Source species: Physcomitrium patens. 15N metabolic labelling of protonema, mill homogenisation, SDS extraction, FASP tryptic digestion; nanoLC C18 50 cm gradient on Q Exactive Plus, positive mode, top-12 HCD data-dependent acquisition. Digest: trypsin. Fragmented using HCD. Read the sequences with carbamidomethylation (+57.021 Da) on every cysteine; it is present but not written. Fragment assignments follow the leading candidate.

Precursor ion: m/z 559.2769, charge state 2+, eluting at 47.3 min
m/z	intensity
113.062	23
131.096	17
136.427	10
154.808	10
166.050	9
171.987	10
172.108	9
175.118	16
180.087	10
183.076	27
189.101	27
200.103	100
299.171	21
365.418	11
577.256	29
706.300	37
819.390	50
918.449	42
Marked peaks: y_1 (175.118), y_5 (577.256), y_6 (706.300), y_7 (819.390), y_8 (918.449), b_2 (200.103), b_3 (299.171), b_2-NH3 (183.076), a_2 (172.108)
Proposed sequence: AQVLESEGER - 99%
Theoretical neutral mass: 1116.5411 Da
Mass error: -1.7 ppm
Bonds covered: 5 of 9
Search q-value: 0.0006
Source protein: Band 7 domain-containing protein (LOC112291801, A0A2K1JGH9)
Location: 251-260
Taxon: Physcomitrium patens
Residues whose order the peaks leave open: A1-Q2, S6-E9